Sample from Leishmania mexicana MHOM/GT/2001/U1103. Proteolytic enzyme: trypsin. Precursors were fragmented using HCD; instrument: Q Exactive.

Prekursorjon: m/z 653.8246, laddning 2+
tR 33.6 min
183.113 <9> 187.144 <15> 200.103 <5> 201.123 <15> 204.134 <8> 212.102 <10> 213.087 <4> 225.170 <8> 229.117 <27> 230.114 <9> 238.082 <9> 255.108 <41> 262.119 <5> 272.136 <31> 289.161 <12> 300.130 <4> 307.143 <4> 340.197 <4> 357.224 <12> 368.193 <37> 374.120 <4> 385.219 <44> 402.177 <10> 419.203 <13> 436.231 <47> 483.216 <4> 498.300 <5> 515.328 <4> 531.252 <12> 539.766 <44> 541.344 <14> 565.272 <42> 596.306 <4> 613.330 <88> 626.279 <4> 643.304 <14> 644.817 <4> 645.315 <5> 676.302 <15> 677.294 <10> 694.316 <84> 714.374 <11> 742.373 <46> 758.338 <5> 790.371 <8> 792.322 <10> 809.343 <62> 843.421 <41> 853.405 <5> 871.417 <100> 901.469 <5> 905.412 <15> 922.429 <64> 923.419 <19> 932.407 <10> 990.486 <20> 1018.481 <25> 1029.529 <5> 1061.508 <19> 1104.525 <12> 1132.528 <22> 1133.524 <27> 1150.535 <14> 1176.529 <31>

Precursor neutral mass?
M = (m/z − 1.00728) × 2 = 1305.635 Da.

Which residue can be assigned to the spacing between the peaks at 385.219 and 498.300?
Observed difference: 113.081. Matching residue: leucine or isoleucine (L/I). Residue mass: 113.084.

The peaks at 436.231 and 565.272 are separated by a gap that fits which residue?
The difference is 129.041, which corresponds to glutamate (E), residue mass 129.043.

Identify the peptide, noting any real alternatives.
1) LDRLDEEFNR: 0.99

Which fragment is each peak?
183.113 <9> [?] 187.144 <15> [?] 200.103 <5> [?] 201.123 <15> [a(2)] 204.134 <8> [?] 212.102 <10> [?] 213.087 <4> [?] 225.170 <8> [?] 229.117 <27> [b(2)] 230.114 <9> [?] 238.082 <9> [?] 255.108 <41> [?] 262.119 <5> [FN internal] 272.136 <31> [y(2)-17] 289.161 <12> [y(2)] 300.130 <4> [?] 307.143 <4> [?] 340.197 <4> [?] 357.224 <12> [a(3)] 368.193 <37> [b(3)-17] 374.120 <4> [DEE internal] 385.219 <44> [b(3)] 402.177 <10> [?] 419.203 <13> [y(3)-17] 436.231 <47> [y(3)] 483.216 <4> [?] 498.300 <5> [b(4)] 515.328 <4> [?] 531.252 <12> [y(8)-17^2+] 539.766 <44> [y(8)^2+] 541.344 <14> [?] 565.272 <42> [y(4)] 596.306 <4> [b(5)-17] 613.330 <88> [b(5)] 626.279 <4> [?] 643.304 <14> [?] 644.817 <4> [p-18^2+] 645.315 <5> [p-17^2+] 676.302 <15> [y(5)-18] 677.294 <10> [y(5)-17] 694.316 <84> [y(5)] 714.374 <11> [a(6)] 742.373 <46> [b(6)] 758.338 <5> [?] 790.371 <8> [?] 792.322 <10> [y(6)-17] 809.343 <62> [y(6)] 843.421 <41> [a(7)] 853.405 <5> [b(7)-18] 871.417 <100> [b(7)] 901.469 <5> [?] 905.412 <15> [?] 922.429 <64> [y(7)] 923.419 <19> [?] 932.407 <10> [?] 990.486 <20> [a(8)] 1018.481 <25> [b(8)] 1029.529 <5> [?] 1061.508 <19> [y(8)-17] 1104.525 <12> [a(9)] 1132.528 <22> [b(9)] 1133.524 <27> [b(9) iso1] 1150.535 <14> [?] 1176.529 <31> [y(9)-17]